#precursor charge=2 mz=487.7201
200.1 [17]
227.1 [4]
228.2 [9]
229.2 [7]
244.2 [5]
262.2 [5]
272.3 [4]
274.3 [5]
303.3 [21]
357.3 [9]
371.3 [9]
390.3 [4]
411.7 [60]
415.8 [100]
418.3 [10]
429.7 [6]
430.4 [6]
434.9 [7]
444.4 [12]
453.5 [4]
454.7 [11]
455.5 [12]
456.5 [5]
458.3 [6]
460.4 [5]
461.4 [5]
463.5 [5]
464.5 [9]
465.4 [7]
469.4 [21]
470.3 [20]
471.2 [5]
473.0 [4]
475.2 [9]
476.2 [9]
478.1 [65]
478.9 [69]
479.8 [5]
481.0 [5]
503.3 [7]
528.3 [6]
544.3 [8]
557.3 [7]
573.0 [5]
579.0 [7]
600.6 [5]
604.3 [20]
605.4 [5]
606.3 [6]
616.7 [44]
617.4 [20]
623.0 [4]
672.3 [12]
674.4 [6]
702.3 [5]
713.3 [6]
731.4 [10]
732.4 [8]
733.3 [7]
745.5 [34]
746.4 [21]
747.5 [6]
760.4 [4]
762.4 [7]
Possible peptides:
1. SGPEWDQR (prob. 0.99)
Mods: none | Chemical formula: C41H59N13O15 | Intensity explained: 31% | Bond coverage: 5 of 7 | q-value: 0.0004 | Measured neutral mass: 973.426 Da
Fragment assignments:
303.3	y2
371.3	b4
415.8	y6²⁺
418.3	y3
444.4	y7²⁺
478.9	prec-H2O²⁺
557.3	b5
604.3	y4
605.4	y4 iso1
672.3	b6

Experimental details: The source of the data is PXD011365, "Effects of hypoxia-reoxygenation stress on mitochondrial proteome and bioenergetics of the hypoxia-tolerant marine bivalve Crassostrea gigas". This one is from Magallana gigas. For digestion, trypsin was used. The fragment scans are low resolution (about ±0.5 m/z).